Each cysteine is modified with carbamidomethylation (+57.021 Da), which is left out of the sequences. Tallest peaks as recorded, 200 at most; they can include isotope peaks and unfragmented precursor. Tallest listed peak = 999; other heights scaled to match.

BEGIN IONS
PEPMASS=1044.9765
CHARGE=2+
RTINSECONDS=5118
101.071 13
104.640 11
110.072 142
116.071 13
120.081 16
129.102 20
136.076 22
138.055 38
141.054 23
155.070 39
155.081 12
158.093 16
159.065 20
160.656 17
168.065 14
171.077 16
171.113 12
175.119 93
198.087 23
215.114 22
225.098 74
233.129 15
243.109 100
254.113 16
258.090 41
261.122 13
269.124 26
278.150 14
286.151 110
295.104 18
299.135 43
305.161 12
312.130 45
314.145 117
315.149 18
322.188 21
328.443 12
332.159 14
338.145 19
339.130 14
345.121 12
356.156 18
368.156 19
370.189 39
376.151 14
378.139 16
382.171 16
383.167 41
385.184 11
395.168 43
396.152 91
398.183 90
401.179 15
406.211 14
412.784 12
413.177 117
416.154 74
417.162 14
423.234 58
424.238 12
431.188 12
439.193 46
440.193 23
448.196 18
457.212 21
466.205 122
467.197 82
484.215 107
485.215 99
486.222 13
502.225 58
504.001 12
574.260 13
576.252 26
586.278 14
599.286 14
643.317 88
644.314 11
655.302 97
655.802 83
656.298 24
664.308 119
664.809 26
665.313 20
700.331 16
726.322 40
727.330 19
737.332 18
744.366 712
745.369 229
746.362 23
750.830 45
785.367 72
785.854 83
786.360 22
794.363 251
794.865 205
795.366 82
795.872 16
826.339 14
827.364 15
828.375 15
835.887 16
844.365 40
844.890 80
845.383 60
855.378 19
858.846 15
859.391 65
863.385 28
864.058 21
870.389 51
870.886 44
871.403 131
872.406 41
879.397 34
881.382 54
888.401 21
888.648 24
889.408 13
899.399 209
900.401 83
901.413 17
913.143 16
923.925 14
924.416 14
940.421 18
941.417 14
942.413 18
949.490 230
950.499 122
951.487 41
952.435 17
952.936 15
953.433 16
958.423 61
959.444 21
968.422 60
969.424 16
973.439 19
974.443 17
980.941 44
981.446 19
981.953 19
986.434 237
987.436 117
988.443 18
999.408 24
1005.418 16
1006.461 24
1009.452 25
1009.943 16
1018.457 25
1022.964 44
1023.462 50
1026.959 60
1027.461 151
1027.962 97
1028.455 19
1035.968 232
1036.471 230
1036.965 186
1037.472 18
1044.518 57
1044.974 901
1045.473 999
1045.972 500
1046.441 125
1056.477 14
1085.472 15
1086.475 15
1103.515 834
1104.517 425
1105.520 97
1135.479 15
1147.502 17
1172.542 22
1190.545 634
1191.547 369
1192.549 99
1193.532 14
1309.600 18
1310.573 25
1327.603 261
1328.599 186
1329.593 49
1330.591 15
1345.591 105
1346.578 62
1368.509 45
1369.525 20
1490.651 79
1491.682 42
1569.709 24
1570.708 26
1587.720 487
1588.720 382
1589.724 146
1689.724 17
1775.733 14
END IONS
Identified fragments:
  175.119 y1+ +R
  322.188 y2+ +F
  423.234 y3+ +T
  643.317 y5+ +GY
  744.366 y6+ +T
  859.391 y7+ +D
  1006.461 y8+ +F
  1103.515 y9+ +P
  1190.545 y10+ +S
  1327.603 y11+ +H
  664.308 y11++
  1587.720 y13+ +PY
  794.363 y13++
  844.890 y14++ +T
  888.401 y15++ +S
  923.925 y16++ +A
  952.435 y17++ +G
  980.941 y18++ +G
  1009.452 y19++ +G
  243.109 b4+
  314.145 b5+ +A
  401.179 b6+ +S
  502.225 b7+ +T
  899.399 b10+ +PYH
  986.434 b11+ +S
  305.161 y2-NH3+
  406.211 y3-NH3+
  1172.542 y10-H2O+
  1309.600 y11-H2O+
  1310.573 y11-NH3+
  655.302 y11-H2O++
  1569.709 y13-H2O+
  785.854 y13-NH3++
  835.887 y14-H2O++
  879.397 y15-H2O++
  225.098 b4-H2O+
  383.167 b6-H2O+
  484.215 b7-H2O+
  881.382 b10-H2O+
  968.422 b11-H2O+
  101.071 a2+
  158.093 a3+
  215.114 a4+
  286.151 a5+
  871.403 a10+
  1035.968 parent-H2O++
  1044.974 parent++
  233.129 int(PY-CO)
  261.122 int(PY)
  332.159 int(SPF)
  398.183 int(PYH)
  485.215 int(PYHS)
  110.072 imm(H)
  120.081 imm(F)
  136.076 imm(Y)
  315.149 b5+ isotope
  424.238 y3+ isotope
  486.222 int(PYHS) isotope
  655.802 y11-H2O++ isotope
  664.809 y11++ isotope
  665.313 y11++ 2nd isotope
  745.369 y6+ isotope
  786.360 y13-NH3++ isotope
  794.865 y13++ isotope
  795.366 y13++ 2nd isotope
  795.872 y13++ 3rd isotope
  872.406 a10+ isotope
  900.401 b10+ isotope
  952.936 y17++ isotope
  953.433 y17++ 2nd isotope
  969.424 b11-H2O+ isotope
  981.446 y18++ isotope
  981.953 y18++ 2nd isotope
  987.436 b11+ isotope
  988.443 b11+ 2nd isotope
  1036.471 parent-H2O++ isotope
  1036.965 parent-H2O++ 2nd isotope
  1037.472 parent-H2O++ 3rd isotope
  1045.473 parent++ isotope
  1045.972 parent++ 2nd isotope
  1104.517 y9+ isotope
  1105.520 y9+ 2nd isotope
  1191.547 y10+ isotope
  1192.549 y10+ 2nd isotope
  1328.599 y11+ isotope
  1329.593 y11+ 2nd isotope
  1330.591 y11+ 3rd isotope
  1570.708 y13-H2O+ isotope
  1588.720 y13+ isotope
  1589.724 y13+ 2nd isotope
Sequences that fit:
* AGGGASTPYHSPFDTGYTFR (confident)
PTMs: none; Elemental formula: C94H129N25O30; Calculated monoisotopic mass: 2087.9337 Da; Matched intensity: 76%; Cleavages seen: 17 of 19; Protein: DnaJ homolog subfamily B member 8 (DNAJB8, Q8NHS0); Taxon: Homo sapiens; Neutral mass: 2087.938 Da; Residues whose order the peaks leave open: P8-Y9, G16-Y17

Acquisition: The specimen is from Homo sapiens. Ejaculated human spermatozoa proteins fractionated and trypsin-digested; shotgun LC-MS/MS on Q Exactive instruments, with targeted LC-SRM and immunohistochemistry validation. Sample details: material: ejaculated spermatozoa. Enzyme used for proteolysis: trypsin. How were the ions fragmented? By HCD.